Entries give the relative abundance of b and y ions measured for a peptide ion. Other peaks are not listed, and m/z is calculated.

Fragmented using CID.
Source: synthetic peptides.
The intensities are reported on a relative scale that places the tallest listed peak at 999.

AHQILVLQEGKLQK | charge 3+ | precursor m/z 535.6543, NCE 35
169.085  1 "b(3) 2+"
209.103  195 "b(2)"
275.171  7 "y(2)"
282.169  4 "b(5) 2+"
287.190  15 "y(5) 2+"
331.703  9 "b(6) 2+"
337.162  63 "b(3)"
351.711  12 "y(6) 2+"
388.245  54 "b(7) 2+"
388.255  54 "y(3)"
415.740  31 "y(7) 2+"
450.246  46 "b(4)"
452.274  14 "b(8) 2+"
472.282  66 "y(8) 2+"
516.350  22 "y(4)"
516.795  22 "b(9) 2+"
521.816  48 "y(9) 2+"
545.306  4 "b(10) 2+"
563.330  79 "b(5)"
573.372  120 "y(5)"
578.358  47 "y(10) 2+"
609.354  13 "b(11) 2+"
634.900  261 "y(11) 2+"
662.398  224 "b(6)"
665.896  39 "b(12) 2+"
698.930  999 "y(12) 2+"
702.414  149 "y(6)"
729.925  67 "b(13) 2+"
767.459  15 "y(13) 2+"
775.482  72 "b(7)"
830.473  82 "y(7)"
903.541  16 "b(8)"
943.557  40 "y(8)"
1032.584  8 "b(9)"
1042.625  12 "y(9)"
1089.605  3 "b(10)"
1155.710  7 "y(10)"
1217.700  3 "b(11)"
1268.794  2 "y(11)"
1330.784  1 "b(12)"

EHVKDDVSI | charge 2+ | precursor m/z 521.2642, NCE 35
219.134  999 "y(2)"
267.109  269 "b(2)"
318.202  48 "y(3)"
362.667  21 "b(6) 2+"
366.177  290 "b(3)"
388.213  71 "y(7) 2+"
412.201  99 "b(7) 2+"
433.229  231 "y(4)"
455.717  577 "b(8) 2+"
456.743  450 "y(8) 2+"
494.272  232 "b(4)"
548.256  40 "y(5)"
609.299  40 "b(5)"
676.351  650 "y(6)"
724.326  63 "b(6)"
775.420  779 "y(7)"
823.394  651 "b(7)"
910.427  195 "b(8)"
912.479  7 "y(8)"

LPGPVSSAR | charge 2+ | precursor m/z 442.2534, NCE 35
175.119  5 "y(1)"
211.144  41 "b(2)"
246.156  5 "y(2)"
260.148  2 "y(5) 2+"
268.166  19 "b(3)"
308.674  97 "y(6) 2+"
333.188  23 "y(3)"
337.185  94 "y(7) 2+"
365.218  2 "b(4)"
385.711  999 "y(8) 2+"
420.220  114 "y(4)"
464.287  9 "b(5)"
519.289  49 "y(5)"
551.319  2 "b(6)"
616.341  89 "y(6)"
638.351  1 "b(7)"
673.363  279 "y(7)"
709.388  4 "b(8)"
770.416  45 "y(8)"

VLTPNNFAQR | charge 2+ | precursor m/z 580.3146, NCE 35
175.119  8 "y(1)"
213.160  92 "b(2)"
303.178  12 "y(2)"
314.207  186 "b(3)"
318.167  4 "y(5) 2+"
374.215  37 "y(3)"
375.188  16 "y(6) 2+"
411.260  4 "b(4)"
423.714  836 "y(7) 2+"
474.238  999 "y(8) 2+"
521.283  47 "y(4)"
525.303  15 "b(5)"
530.780  31 "y(9) 2+"
635.326  29 "y(5)"
639.346  10 "b(6)"
749.369  17 "y(6)"
786.414  19 "b(7)"
846.422  584 "y(7)"
857.452  10 "b(8)"
947.469  195 "y(8)"
985.510  18 "b(9)"
1060.553  2 "y(9)"

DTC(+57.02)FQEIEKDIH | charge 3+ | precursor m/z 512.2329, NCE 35
156.077  48 "y(1)"
192.598  1 "y(3) 2+"
217.082  106 "b(2)"
256.645  10 "y(4) 2+"
269.161  223 "y(2)"
321.166  9 "y(5) 2+"
377.113  44 "b(3)"
377.708  48 "y(6) 2+"
384.188  16 "y(3)"
442.230  79 "y(7) 2+"
506.259  1 "y(8) 2+"
512.283  3 "y(4)"
524.181  13 "b(4)"
576.255  15 "b(9) 2+"
579.793  664 "y(9) 2+"
633.769  85 "b(10) 2+"
641.325  23 "y(5)"
652.240  17 "b(5)"
659.808  999 "y(10) 2+"
690.311  14 "b(11) 2+"
710.332  10 "y(11) 2+"
754.409  16 "y(6)"
781.282  9 "b(6)"
883.452  8 "y(7)"
894.366  6 "b(7)"
1011.511  1 "y(8)"
1023.409  5 "b(8)"
1151.504  1 "b(9)"
1158.579  1 "y(9)"
1266.531  2 "b(10)"

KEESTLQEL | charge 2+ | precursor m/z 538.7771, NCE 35
258.145  61 "b(2)"
261.145  196 "y(2)"
288.137  2 "b(5) 2+"
387.187  118 "b(3)"
389.203  233 "y(3)"
408.709  118 "b(7) 2+"
473.230  999 "b(8) 2+"
474.219  70 "b(4)"
502.287  134 "y(4)"
575.267  182 "b(5)"
603.335  58 "y(5)"
688.351  462 "b(6)"
690.367  101 "y(6)"
816.410  864 "b(7)"
819.409  33 "y(7)"
945.452  447 "b(8)"
948.452  3 "y(8)"

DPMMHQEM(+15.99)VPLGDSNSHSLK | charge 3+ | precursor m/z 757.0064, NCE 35
260.197  6 "y(2)"
286.164  7 "y(5) 2+"
306.617  3 "b(5) 2+"
343.185  14 "y(6) 2+"
344.127  146 "b(3)"
347.229  21 "y(3)"
370.646  8 "b(6) 2+"
386.701  22 "y(7) 2+"
435.168  21 "b(7) 2+"
444.215  19 "y(8) 2+"
472.725  52 "y(9) 2+"
475.168  16 "b(4)"
484.288  21 "y(4)"
508.685  107 "b(8) 2+"
529.267  64 "y(10) 2+"
558.220  167 "b(9) 2+"
571.320  44 "y(5)"
577.794  999 "y(11) 2+"
606.746  79 "b(10) 2+"
612.227  55 "b(5)"
627.328  119 "y(12) 2+"
663.288  73 "b(11) 2+"
685.363  103 "y(6)"
691.799  145 "b(12) 2+"
700.846  44 "y(13) 2+"
740.285  194 "b(6)"
749.312  27 "b(13) 2+"
765.367  9 "y(14) 2+"
772.395  58 "y(7)"
829.396  23 "y(15) 2+"
849.850  78 "b(15) 2+"
887.422  83 "y(8)"
893.366  26 "b(16) 2+"
897.926  97 "y(16) 2+"
944.443  226 "y(9)"
961.895  31 "b(17) 2+"
963.446  501 "y(17) 2+"
1005.411  78 "b(18) 2+"
1016.363  183 "b(8)"
1028.966  48 "y(18) 2+"
1057.527  76 "y(10)"
1061.953  117 "b(19) 2+"
1115.432  396 "b(9)"
1154.580  351 "y(11)"
1212.485  10 "b(10)"
1253.648  12 "y(12)"
1325.569  4 "b(11)"
1382.590  3 "b(12)"
1400.684  3 "y(13)"
1497.617  6 "b(13)"
1529.726  1 "y(14)"